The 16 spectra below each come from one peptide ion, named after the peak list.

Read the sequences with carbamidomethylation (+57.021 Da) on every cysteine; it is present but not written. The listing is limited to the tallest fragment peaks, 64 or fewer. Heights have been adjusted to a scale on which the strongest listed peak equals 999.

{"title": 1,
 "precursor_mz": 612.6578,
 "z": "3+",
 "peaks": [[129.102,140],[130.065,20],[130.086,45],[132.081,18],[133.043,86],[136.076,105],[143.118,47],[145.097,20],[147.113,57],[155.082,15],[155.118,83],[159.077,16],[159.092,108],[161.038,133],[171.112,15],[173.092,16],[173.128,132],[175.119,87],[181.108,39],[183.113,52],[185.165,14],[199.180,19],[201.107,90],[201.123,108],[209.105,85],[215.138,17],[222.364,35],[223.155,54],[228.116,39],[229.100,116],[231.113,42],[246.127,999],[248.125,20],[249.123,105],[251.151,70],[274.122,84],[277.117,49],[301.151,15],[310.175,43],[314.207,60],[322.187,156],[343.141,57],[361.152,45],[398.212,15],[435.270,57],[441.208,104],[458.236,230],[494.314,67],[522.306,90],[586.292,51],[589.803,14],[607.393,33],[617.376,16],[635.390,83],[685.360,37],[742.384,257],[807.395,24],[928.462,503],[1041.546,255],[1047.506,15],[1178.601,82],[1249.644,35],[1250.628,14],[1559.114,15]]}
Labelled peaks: 175.119 y1; 458.236 y4; 586.292 y5; 685.360 y6; 742.384 y7; 928.462 y8; 1041.546 y9; 1178.601 y10; 589.803 y10++; 1249.644 y11; 274.122 b2; 361.152 b3; 398.212 b7++; 441.208 y4-NH3; 343.141 b3-H2O; 133.043 a1; 246.127 a2; 155.082 int. PG; 173.128 int. IS-CO; 181.108 int. AH-CO; 183.113 int. IS-H2O; 201.123 int. IS; 209.105 int. AH; 223.155 int. HL-CO; 251.151 int. HL; 314.207 int. ISI; 322.187 int. IAH; 435.270 int. IIAH; 159.092 imm W
Suggested sequence: CISIIAHLWGVQPGER 99%

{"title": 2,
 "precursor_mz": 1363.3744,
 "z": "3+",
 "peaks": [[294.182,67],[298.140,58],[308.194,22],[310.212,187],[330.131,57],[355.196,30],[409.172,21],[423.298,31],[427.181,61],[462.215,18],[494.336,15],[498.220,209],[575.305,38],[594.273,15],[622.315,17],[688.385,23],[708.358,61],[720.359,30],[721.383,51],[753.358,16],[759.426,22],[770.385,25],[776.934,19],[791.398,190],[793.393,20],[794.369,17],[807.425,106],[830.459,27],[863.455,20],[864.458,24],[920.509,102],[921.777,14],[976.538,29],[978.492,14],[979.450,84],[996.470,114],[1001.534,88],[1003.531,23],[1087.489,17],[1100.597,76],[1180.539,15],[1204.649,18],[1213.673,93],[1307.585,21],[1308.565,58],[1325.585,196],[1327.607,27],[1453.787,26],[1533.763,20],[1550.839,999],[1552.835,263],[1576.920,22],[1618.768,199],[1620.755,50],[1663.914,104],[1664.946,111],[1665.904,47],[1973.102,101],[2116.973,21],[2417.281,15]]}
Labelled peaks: 462.215 y4; 575.305 y5; 688.385 y6; 759.426 y7; 830.459 y8; 1453.787 y14; 1550.839 y15; 1663.914 y16; 1973.102 y19; 330.131 b3; 427.181 b4; 1325.585 b11; 1618.768 b14; 409.172 b4-H2O; 794.369 b7-H2O; 1307.585 b11-H2O; 1308.565 b11-NH3; 294.182 int. PPV; 298.140 int. PAE; 308.194 int. LPP; 310.212 int. PLV; 355.196 int. PEK; 423.298 int. PLVL; 498.220 int. PAEEA; 622.315 int. PPINEA
Suggested sequence: [Acetyl]-ADTPEKQQEQQPPVPAEEAPLVLPPINEAVAAIIDEAK 90%

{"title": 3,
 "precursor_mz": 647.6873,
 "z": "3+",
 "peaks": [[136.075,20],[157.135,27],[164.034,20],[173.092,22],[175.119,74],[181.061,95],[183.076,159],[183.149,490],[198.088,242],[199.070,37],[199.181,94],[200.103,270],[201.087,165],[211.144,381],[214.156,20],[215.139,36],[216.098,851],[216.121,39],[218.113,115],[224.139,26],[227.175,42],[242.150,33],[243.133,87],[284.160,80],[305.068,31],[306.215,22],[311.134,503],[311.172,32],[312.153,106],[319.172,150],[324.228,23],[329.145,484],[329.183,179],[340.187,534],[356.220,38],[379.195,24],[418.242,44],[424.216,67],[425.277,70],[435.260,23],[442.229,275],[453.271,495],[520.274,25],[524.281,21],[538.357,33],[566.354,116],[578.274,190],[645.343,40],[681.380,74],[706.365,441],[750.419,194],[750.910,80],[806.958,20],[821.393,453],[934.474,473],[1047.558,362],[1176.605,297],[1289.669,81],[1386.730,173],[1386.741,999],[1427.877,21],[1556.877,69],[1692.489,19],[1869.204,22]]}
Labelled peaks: 175.119 y1; 319.172 y3; 418.242 y4; 578.274 y5; 706.365 y6; 821.393 y7; 934.474 y8; 1047.558 y9; 524.281 y9++; 1176.605 y10; 645.343 y11++; 1386.741 y12; 750.419 y13++; 806.958 y14++; 201.087 b2; 329.145 b3; 442.229 b4; 183.076 b2-H2O; 311.134 b3-H2O; 424.216 b4-H2O; 173.092 a2; 183.149 int. LP-CO; 198.088 int. SQ-H2O; 199.181 int. LL-CO; 211.144 int. LP; 214.156 int. QL-CO; 215.139 int. LE-CO; 216.098 int. SQ; 227.175 int. LL; 242.150 int. QL; 243.133 int. LE; 311.172 int. SQL-H2O; 324.228 int. LLP; 329.183 int. SQL; 340.187 int. PLE; 356.220 int. LEL; 453.271 int. LPLE; 566.354 int. PLELI; 681.380 int. PLELID
Suggested sequence: [Acetyl]-ASQLLPLELIDKCVGSR 99%

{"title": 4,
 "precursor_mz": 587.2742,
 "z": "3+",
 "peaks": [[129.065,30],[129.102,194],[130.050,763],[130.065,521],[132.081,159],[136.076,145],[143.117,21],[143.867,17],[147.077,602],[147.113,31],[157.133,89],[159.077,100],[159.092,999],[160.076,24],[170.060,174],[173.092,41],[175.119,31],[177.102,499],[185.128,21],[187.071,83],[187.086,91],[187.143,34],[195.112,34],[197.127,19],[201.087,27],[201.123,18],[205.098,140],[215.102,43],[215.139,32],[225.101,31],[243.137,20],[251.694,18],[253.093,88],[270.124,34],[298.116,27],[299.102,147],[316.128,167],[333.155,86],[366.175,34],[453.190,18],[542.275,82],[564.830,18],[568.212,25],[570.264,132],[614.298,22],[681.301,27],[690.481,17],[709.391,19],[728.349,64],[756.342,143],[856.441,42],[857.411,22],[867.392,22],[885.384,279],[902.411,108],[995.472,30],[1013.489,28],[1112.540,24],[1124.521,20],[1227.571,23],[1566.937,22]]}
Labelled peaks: 147.077 y1; 333.155 y2; 205.098 b2; 570.264 b5; 756.342 b6; 885.384 b7; 1013.489 b8; 1112.540 b9; 1227.571 b10; 614.298 b10++; 129.065 y1-H2O; 130.050 y1-NH3; 316.128 y2-NH3; 857.411 y7-H2O; 187.086 b2-H2O; 867.392 b7-H2O; 995.472 b8-H2O; 177.102 a2; 728.349 a6; 159.077 int. DA-CO; 173.092 int. AE-CO; 187.071 int. DA; 201.087 int. AE; 215.102 int. VD; 253.093 int. DH; 366.175 int. LDH; 453.190 int. HWE; 568.212 int. DHWE; 159.092 imm W
Suggested sequence: GFLDHWEKVDAEWQ 99%

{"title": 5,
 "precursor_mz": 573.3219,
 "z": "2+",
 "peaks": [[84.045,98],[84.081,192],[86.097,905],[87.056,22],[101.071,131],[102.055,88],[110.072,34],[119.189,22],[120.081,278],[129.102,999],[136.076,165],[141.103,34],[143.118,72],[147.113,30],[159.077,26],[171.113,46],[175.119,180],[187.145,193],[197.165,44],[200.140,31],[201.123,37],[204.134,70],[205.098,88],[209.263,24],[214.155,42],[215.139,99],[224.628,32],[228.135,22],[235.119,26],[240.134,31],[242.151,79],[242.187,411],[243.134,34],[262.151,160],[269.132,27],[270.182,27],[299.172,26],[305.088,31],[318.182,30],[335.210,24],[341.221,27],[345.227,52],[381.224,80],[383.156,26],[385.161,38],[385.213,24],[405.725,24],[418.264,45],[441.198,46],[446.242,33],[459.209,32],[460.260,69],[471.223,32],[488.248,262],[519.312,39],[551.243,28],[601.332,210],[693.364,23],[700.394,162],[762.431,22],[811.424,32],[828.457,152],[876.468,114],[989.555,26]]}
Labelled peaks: 175.119 y1; 262.151 y2; 488.248 y4; 601.332 y5; 700.394 y6; 828.457 y7; 205.098 b2; 318.182 b3; 446.242 b4; 471.223 y4-NH3; 405.725 y7-H2O++; 299.172 int. GIQ; 341.221 int. IQV; 84.045 imm E-H2O; 86.097 imm L/I; 101.071 imm Q; 102.055 imm E; 120.081 imm F
Suggested sequence: FGIQVLPESR 99%

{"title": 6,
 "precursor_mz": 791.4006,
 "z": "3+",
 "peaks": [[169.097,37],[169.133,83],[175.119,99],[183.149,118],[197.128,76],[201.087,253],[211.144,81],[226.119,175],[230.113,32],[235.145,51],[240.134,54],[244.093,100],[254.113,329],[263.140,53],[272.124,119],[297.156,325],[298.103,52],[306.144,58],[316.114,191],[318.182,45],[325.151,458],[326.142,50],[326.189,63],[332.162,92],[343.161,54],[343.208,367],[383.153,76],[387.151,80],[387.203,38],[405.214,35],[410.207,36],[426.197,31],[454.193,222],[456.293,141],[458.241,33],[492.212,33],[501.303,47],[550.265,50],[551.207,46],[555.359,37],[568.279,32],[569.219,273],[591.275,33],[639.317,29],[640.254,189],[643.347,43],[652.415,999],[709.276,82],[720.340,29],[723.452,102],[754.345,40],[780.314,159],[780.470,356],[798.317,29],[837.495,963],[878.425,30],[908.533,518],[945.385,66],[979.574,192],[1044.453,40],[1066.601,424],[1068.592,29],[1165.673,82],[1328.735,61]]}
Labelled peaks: 175.119 y1; 343.208 y3; 456.293 y4; 555.359 y5; 652.415 y6; 723.452 y7; 780.470 y8; 837.495 y9; 908.533 y10; 979.574 y11; 1066.601 y12; 1165.673 y13; 1328.735 y14; 254.113 b3; 325.151 b4; 454.193 b5; 569.219 b6; 640.254 b7; 798.317 b9; 945.385 b10; 1044.453 b11; 551.207 b6-H2O; 709.276 b8-H2O; 780.314 b9-H2O; 226.119 a3; 297.156 a4; 426.197 a5; 169.097 int. AP; 169.133 int. PV-CO; 183.149 int. LP-CO; 197.128 int. PV; 201.087 int. AE; 211.144 int. LP; 230.113 int. ASA; 235.145 int. VY-CO; 263.140 int. VY; 272.124 int. AAE; 298.103 int. AED-H2O; 306.144 int. SAF; 316.114 int. AED; 318.182 int. AFV; 343.161 int. AAAE; 387.151 int. AAED; 405.214 int. SAFV; 410.207 int. FVY
Suggested sequence: [Gln->pyro-Glu]-QAAAEDASAFVYVSAAGGAPVLPAR 99%

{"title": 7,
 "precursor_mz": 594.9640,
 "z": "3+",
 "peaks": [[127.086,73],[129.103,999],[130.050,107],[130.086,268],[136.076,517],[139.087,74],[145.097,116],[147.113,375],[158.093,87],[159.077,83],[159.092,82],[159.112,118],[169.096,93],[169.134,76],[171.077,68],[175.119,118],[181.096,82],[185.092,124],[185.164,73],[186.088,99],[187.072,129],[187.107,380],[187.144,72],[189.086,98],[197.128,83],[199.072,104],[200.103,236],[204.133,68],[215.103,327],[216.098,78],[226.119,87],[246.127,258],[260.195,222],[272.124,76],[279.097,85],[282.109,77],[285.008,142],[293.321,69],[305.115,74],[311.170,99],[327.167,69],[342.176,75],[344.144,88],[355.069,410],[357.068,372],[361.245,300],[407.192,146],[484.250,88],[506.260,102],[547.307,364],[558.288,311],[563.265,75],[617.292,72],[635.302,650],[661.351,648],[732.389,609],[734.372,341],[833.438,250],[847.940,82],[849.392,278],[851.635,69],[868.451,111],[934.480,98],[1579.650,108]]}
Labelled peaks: 147.113 y1; 260.195 y2; 361.245 y3; 547.307 y5; 661.351 y6; 732.389 y7; 833.438 y8; 934.480 y9; 407.192 b3; 506.260 b4; 635.302 b5; 734.372 b6; 849.392 b7; 129.103 y1-H2O; 130.086 y1-NH3; 617.292 b5-H2O; 158.093 int. AN-CO; 159.077 int. GE-CO; 186.088 int. AN; 187.072 int. GE; 187.107 int. DV-CO; 215.103 int. DV; 279.097 int. YD; 344.144 int. DVE; 136.076 imm Y
Suggested sequence: KYDVEVDTTANGETLK 99%

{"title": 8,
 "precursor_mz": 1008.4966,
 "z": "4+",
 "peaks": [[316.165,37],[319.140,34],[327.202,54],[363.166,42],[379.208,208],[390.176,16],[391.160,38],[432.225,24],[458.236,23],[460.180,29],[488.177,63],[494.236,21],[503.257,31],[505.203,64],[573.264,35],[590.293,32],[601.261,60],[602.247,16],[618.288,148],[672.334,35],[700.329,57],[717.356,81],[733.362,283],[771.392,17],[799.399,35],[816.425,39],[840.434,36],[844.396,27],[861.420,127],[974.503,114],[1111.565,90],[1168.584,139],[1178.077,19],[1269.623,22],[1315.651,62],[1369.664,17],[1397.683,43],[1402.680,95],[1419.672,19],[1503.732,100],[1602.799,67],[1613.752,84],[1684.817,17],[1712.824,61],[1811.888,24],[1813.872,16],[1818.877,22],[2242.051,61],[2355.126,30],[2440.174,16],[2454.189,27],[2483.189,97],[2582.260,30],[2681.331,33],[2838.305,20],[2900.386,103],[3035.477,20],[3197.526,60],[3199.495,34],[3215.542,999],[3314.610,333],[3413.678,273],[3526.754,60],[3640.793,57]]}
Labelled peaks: 379.208 y3; 494.236 y4; 733.362 y7; 861.420 y8; 974.503 y9; 1111.565 y10; 1168.584 y11; 1315.651 y12; 1402.680 y13; 1503.732 y14; 1602.799 y15; 1818.877 y17; 2900.386 y27; 3215.542 y30; 3314.610 y31; 3413.678 y32; 3526.754 y33; 3640.793 y34; 391.160 b4; 505.203 b5; 618.288 b6; 717.356 b7; 816.425 b8; 844.396 y8-NH3; 3197.526 y30-H2O; 1811.888 y34-H2O++; 488.177 b5-NH3; 601.261 b6-NH3; 700.329 b7-NH3; 799.399 b8-NH3; 363.166 a4; 590.293 a6; 316.165 int. PFA; 319.140 int. GFN; 327.202 int. NIV; 390.176 int. AGFN; 432.225 int. GFNI
Suggested sequence: DAGFNIVVPFAPGRVDATQEQTDVTSFGHLQPAADGFR 90%

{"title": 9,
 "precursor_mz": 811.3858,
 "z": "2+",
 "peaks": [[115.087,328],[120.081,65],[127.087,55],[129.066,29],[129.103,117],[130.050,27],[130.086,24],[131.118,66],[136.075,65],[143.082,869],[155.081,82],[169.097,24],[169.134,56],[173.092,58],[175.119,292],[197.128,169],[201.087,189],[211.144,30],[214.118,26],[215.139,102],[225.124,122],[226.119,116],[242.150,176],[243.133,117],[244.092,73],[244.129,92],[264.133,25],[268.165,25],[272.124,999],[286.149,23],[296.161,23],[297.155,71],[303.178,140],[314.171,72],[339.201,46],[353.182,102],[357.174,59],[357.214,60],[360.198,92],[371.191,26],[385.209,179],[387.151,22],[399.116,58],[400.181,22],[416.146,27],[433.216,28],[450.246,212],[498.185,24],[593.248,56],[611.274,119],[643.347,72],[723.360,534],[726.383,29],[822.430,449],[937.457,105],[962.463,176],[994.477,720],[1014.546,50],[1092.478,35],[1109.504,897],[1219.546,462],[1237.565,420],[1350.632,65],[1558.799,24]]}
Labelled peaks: 175.119 y1; 303.178 y2; 450.246 y3; 723.360 y5; 822.430 y6; 937.457 y7; 994.477 y8; 1109.504 y9; 1237.565 y10; 143.082 b2; 272.124 b3; 385.209 b4; 286.149 y2-NH3; 433.216 y3-NH3; 593.248 y4-NH3; 1092.478 y9-NH3; 1219.546 y10-H2O; 115.087 a2; 244.129 a3; 357.214 a4; 173.092 int. AE-CO; 201.087 int. AE; 215.139 int. EL-CO; 225.124 int. EL-H2O; 242.150 int. LQ; 243.133 int. EL; 244.092 int. QD; 296.161 int. AEL-H2O; 314.171 int. AEL; 353.182 int. ELQ-H2O; 357.174 int. LQD; 371.191 int. ELQ; 387.151 int. DGDV; 120.081 imm F
Suggested sequence: AAELQDGDVLCFQR 99%

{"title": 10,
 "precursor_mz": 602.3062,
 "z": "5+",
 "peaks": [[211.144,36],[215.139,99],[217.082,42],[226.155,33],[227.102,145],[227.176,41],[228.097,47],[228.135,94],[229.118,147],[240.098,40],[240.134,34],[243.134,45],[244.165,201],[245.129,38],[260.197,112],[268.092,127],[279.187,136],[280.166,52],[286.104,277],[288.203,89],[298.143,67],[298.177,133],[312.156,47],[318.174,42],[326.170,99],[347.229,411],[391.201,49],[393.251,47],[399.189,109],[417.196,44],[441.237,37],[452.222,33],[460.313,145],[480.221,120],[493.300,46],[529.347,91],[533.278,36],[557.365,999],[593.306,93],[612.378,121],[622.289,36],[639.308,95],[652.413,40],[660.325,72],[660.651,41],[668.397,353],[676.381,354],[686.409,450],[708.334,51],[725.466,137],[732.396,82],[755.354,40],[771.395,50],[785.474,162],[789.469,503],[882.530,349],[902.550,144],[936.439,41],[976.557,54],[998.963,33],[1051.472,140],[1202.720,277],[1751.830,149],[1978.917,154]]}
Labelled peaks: 260.197 y2; 347.229 y3; 460.313 y4; 557.365 y5; 279.187 y5++; 686.409 y6; 785.474 y7; 882.530 y8; 229.118 b2; 480.221 b5; 593.306 b6; 708.334 b7; 936.439 b9; 1051.472 b10; 755.354 b14++; 1751.830 b16; 998.963 b19++; 668.397 y6-H2O; 1978.917 b19-H2O; 452.222 a5; 211.144 int. PI; 215.139 int. LE-CO; 217.082 int. SE; 227.102 int. EP; 228.135 int. LGG; 243.134 int. LE; 280.166 int. PIS-H2O; 298.177 int. PIS; 326.170 int. EPV
Suggested sequence: DLGGHIDLDDLAHHLETGSEPVEPISLK 99%

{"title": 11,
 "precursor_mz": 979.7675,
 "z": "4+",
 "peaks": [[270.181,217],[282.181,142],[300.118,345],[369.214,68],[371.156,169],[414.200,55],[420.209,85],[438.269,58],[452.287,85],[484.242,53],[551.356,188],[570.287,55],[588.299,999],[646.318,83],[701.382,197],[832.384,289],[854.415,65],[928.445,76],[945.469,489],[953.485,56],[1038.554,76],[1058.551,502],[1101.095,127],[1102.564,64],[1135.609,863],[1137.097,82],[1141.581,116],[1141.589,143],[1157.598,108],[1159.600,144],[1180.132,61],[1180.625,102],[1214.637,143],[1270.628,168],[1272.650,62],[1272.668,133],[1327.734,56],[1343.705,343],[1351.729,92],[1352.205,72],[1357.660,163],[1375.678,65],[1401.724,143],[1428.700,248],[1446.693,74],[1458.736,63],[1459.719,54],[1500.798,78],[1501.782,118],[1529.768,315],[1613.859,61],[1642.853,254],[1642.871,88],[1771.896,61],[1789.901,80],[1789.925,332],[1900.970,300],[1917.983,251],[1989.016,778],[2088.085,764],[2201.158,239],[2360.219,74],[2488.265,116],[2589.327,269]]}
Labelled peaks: 420.209 y4; 588.299 y6; 701.382 y7; 1038.554 y10; 1135.609 y11; 1272.668 y12; 1343.705 y13; 1458.736 y14; 1529.768 y15; 1642.853 y16; 1789.925 y17; 1917.983 y18; 1989.016 y19; 2088.085 y20; 2201.158 y21; 1101.095 y21++; 1180.132 y23++; 2488.265 y24; 2589.327 y25; 270.181 b3; 438.269 b5; 551.356 b6; 1214.637 b12; 1327.734 b13; 570.287 y6-H2O; 1771.896 y17-H2O; 1900.970 y18-NH3; 282.181 int. PAL; 369.214 int. PALS; 371.156 int. PASD; 414.200 int. NGEI; 646.318 int. PALSYN; 1180.625 y23++ 13C
Suggested sequence: GLVPALSYNGEIITESAIVAQFLADAHPSHLLPASDAK 98%

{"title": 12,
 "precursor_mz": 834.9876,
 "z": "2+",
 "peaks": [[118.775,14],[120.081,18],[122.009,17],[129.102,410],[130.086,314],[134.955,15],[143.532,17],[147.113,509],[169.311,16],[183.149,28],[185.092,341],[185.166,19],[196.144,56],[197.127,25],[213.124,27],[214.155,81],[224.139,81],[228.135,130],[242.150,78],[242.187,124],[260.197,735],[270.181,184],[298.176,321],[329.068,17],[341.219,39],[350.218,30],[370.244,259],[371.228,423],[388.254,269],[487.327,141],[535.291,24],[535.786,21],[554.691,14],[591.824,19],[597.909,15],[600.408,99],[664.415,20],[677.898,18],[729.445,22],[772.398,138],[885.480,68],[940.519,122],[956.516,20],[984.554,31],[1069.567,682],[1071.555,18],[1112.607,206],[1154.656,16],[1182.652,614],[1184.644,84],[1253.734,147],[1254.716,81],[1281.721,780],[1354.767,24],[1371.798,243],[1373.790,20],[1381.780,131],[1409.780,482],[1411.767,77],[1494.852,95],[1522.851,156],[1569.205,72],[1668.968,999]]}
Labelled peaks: 147.113 y1; 260.197 y2; 388.254 y3; 487.327 y4; 600.408 y5; 729.445 y6; 1371.798 y11; 185.092 b2; 298.176 b3; 664.415 b6; 940.519 b8; 1069.567 b9; 535.291 b9++; 1182.652 b10; 591.824 b10++; 1281.721 b11; 1409.780 b12; 1522.851 b13; 129.102 y1-H2O; 130.086 y1-NH3; 242.187 y2-H2O; 370.244 y3-H2O; 371.228 y3-NH3; 1354.767 y11-NH3; 270.181 a3; 1154.656 a10; 1381.780 a12; 1668.968 precursor; 214.155 int. QL-CO; 228.135 int. VQ; 242.150 int. QL; 341.219 int. LVQ; 772.398 int. PIRFEE; 120.081 imm F
Suggested sequence: [Acetyl]-AALPIRFEELVQLK 99%

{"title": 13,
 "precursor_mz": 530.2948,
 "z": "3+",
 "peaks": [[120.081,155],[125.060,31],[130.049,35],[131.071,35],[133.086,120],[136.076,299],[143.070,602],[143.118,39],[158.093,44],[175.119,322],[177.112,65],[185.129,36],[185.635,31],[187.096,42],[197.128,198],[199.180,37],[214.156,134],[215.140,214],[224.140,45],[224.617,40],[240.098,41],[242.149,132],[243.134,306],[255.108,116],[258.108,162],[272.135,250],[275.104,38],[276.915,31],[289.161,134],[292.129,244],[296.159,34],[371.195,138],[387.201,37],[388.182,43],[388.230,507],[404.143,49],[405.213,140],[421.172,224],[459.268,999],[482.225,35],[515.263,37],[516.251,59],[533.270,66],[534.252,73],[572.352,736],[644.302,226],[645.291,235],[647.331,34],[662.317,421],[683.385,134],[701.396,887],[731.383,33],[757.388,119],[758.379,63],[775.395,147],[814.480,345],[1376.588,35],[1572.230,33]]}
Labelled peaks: 175.119 y1; 289.161 y2; 388.230 y3; 459.268 y4; 572.352 y5; 701.396 y6; 814.480 y7; 242.149 b2; 405.213 b3; 533.270 b4; 662.317 b5; 775.395 b6; 158.093 y1-NH3; 272.135 y2-NH3; 683.385 y6-H2O; 224.140 b2-H2O; 387.201 b3-H2O; 388.182 b3-NH3; 515.263 b4-H2O; 516.251 b4-NH3; 644.302 b5-H2O; 645.291 b5-NH3; 757.388 b6-H2O; 758.379 b6-NH3; 214.156 a2; 185.129 int. LA; 215.140 int. EI-CO; 240.098 int. QE-H2O; 243.134 int. EI; 258.108 int. QE; 292.129 int. YQ; 371.195 int. QEI; 421.172 int. YQE; 534.252 int. IYQE; 136.076 imm Y
Suggested sequence: QIYQEIIELAVNR 99%

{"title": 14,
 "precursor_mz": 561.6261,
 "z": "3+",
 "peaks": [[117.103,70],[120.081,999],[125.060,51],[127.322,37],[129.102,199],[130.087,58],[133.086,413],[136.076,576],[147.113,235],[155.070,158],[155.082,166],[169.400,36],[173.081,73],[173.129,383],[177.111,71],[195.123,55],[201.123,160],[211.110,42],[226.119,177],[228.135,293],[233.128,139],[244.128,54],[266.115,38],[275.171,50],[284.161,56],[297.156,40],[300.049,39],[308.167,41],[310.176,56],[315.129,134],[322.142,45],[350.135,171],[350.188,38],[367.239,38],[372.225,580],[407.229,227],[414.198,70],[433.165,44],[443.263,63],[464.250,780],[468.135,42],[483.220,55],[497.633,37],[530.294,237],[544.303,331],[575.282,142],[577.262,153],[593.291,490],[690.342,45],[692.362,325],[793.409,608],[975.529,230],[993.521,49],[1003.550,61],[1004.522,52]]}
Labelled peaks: 147.113 y1; 310.176 y2; 407.229 y3; 464.250 y4; 593.291 y5; 692.362 y6; 793.409 y7; 993.521 y9; 228.135 b2; 414.198 b4; 577.262 b5; 690.342 b6; 129.102 y1-H2O; 130.087 y1-NH3; 575.282 y5-H2O; 211.110 b2-NH3; 155.082 int. GP; 173.129 int. LS-CO; 201.123 int. LS; 315.129 int. QAD; 350.135 int. ADY; 136.076 imm Y
Suggested sequence: VQADYLSLTVEGPYK 99%

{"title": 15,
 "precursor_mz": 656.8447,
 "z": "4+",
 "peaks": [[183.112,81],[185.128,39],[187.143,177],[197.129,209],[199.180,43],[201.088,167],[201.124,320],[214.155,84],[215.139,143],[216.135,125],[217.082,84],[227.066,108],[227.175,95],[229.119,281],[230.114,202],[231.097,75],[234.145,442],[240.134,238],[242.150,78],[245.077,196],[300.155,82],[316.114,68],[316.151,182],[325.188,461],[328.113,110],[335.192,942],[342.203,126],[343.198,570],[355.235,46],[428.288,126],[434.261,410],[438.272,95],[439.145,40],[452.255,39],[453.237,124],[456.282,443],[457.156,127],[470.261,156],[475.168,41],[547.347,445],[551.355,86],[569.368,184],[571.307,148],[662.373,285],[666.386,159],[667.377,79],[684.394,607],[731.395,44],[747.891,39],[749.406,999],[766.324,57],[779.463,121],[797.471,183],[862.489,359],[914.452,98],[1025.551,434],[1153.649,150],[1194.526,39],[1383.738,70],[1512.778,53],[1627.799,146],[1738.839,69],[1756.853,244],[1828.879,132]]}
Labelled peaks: 234.145 y2; 335.192 y3; 434.261 y4; 547.347 y5; 662.373 y6; 749.406 y7; 862.489 y8; 1025.551 y9; 1153.649 y10; 1383.738 y12; 1512.778 y13; 1627.799 y14; 1756.853 y15; 914.452 y16++; 215.139 b2; 343.198 b3; 456.282 b4; 569.368 b5; 684.394 b6; 797.471 b7; 216.135 y2-H2O; 731.395 y7-H2O; 747.891 y13-H2O++; 1738.839 y15-H2O; 197.129 b2-H2O; 325.188 b3-H2O; 438.272 b4-H2O; 551.355 b5-H2O; 666.386 b6-H2O; 779.463 b7-H2O; 187.143 a2; 428.288 a4; 183.112 int. IS-H2O; 185.128 int. LA; 199.180 int. LL-CO; 201.088 int. AE; 201.124 int. IS; 214.155 int. QL-CO; 217.082 int. ED-CO; 227.066 int. ED-H2O; 227.175 int. LL; 229.119 int. LD; 230.114 int. TQ; 231.097 int. ET; 242.150 int. QL; 245.077 int. ED; 300.155 int. DLA; 316.114 int. AED; 316.151 int. ISD; 342.203 int. LLD; 355.235 int. QLL; 470.261 int. QLLD; 475.168 int. EDET
Suggested sequence: LTQLLDLAEDETEKYISDLVTSK 99%

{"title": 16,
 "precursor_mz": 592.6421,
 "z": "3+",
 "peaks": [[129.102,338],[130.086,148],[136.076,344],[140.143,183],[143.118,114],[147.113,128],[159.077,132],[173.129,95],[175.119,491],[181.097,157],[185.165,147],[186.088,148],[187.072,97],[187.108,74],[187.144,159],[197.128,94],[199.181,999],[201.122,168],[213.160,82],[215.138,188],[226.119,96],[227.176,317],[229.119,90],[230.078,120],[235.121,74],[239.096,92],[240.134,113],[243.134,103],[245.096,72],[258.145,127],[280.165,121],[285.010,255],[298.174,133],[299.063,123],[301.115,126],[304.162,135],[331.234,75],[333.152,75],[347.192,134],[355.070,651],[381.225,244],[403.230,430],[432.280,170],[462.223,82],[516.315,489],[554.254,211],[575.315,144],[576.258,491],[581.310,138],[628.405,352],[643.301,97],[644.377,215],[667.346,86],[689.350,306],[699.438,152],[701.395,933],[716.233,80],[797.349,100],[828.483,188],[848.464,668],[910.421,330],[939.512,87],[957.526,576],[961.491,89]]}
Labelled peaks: 175.119 y1; 304.162 y2; 403.230 y3; 516.315 y4; 644.377 y5; 701.395 y6; 848.464 y7; 245.096 b2; 181.097 b2-CH4SO
Suggested sequence: M[Oxidation]PQKLDAQFGQIVER 99%

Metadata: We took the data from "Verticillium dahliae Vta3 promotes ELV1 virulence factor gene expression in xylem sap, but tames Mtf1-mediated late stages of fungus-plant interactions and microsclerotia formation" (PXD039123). The biological source of the sample is Verticillium dahliae JR2. The study examines how the transcription factor Vta3 of the tomato wilt fungus Verticillium dahliae controls virulence genes and the regulator Mtf1. For proteomics, GFP-Trap pull-downs from the wild type, a free-GFP strain and a Vta3-GFP strain tested whether Mtf1 co-purifies with Vta3. Digestion protease: trypsin. The spectra were recorded on Q Exactive HF. Fragment peaks have been charge-reduced to 1+ wherever their charge could be determined.